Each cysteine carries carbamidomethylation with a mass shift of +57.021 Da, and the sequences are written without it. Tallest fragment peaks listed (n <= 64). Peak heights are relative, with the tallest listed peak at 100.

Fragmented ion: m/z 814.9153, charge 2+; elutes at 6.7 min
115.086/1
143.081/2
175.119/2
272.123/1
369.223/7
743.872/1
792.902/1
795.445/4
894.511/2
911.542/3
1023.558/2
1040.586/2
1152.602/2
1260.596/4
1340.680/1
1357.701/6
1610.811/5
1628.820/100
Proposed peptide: AAESTEEVSSLRPPR (high)
Mods: none
Monoisotopic mass: 1627.8166 Da
Error: -0.3 ppm
Explained intensity: 96%
Cleavages seen: 6 of 14
Precursor neutral mass: 1627.816 Da
Order taken from the database: S4-E6, V8-R12
What each peak is: a(2) at 115.086 | b(2) at 143.081 | y(1) at 175.119 | b(3) at 272.123 | y(3) at 369.223 | y(13)^2 at 743.872 | y(7)-17 at 795.445 | y(8)-17 at 894.511 | y(8) at 911.542 | y(9)-17 at 1023.558 | y(9) at 1040.586 | y(10)-17 at 1152.602 | b(12) at 1260.596 | y(12)-17 at 1340.680 | y(12) at 1357.701 | precursor at 1628.820

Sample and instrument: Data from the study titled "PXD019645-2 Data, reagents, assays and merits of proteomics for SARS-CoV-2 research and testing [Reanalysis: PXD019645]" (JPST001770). The protease used was trypsin. What were the spectra measured on? Orbitrap Fusion Lumos.